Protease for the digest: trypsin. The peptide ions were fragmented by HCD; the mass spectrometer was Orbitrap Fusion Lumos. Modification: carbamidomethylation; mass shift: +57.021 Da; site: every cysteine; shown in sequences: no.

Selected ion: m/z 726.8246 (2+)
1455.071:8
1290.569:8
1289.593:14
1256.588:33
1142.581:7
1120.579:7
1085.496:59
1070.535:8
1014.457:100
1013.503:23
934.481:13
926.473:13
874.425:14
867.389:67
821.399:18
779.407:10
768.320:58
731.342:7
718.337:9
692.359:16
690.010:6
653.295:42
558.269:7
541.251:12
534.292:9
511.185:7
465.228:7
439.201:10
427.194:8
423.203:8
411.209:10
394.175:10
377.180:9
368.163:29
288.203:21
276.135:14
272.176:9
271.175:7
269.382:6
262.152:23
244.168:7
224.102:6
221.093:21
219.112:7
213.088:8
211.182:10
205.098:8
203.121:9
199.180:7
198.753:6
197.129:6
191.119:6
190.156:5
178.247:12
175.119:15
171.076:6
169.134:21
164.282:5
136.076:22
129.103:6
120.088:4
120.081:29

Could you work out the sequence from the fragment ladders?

Neutral mass 1451.635 Da (precursor m/z 726.8246, 2+).

y series from the C-terminal end, starting value H2O + H+ (19.018):
y1 175.119: +156.101 = R
y2 262.152: +87.033 = S
y3 377.180: +115.028 = D
y5 653.295: +276.115 = tentatively E + F, order unknown
y6 768.320: +115.025 = D
y7 867.389: +99.069 = V
y8 1014.457: +147.068 = F
y9 1085.496: +71.039 = A
y11 1289.593: +204.097 = tentatively F + G, order unknown
Gap from the last y ion to MH+: 163.05 = Y

We read the b series from the N-terminus, starting from a proton (1.007):
b2 221.093: +220.086 = tentatively G + Y, order unknown
b3 368.163: +147.070 = F
b4 439.201: +71.038 = A

The complement of y 1289.593 lies 57.04 from b 221.093: G

Putting the steps together: YGFAFVD[gap 276.115]DSR. This is not a full sequence.

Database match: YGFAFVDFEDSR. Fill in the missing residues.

276.115 Da is FE, whose residues add up to 276.111.
Calculated mass 1451.636 Da; observed 1451.635 Da.

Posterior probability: 99%
Ion assignments:
175.119,y1
262.152,y2
377.180,y3
653.295,y5
768.320,y6
867.389,y7
1014.457,y8
1085.496,y9
1289.593,y11
221.093,b2
368.163,b3
439.201,b4
191.119,internal FA-CO
205.098,internal GF
219.112,internal FA
276.135,internal GFA
423.203,internal GFAF
120.081,imm(F)
136.076,imm(Y)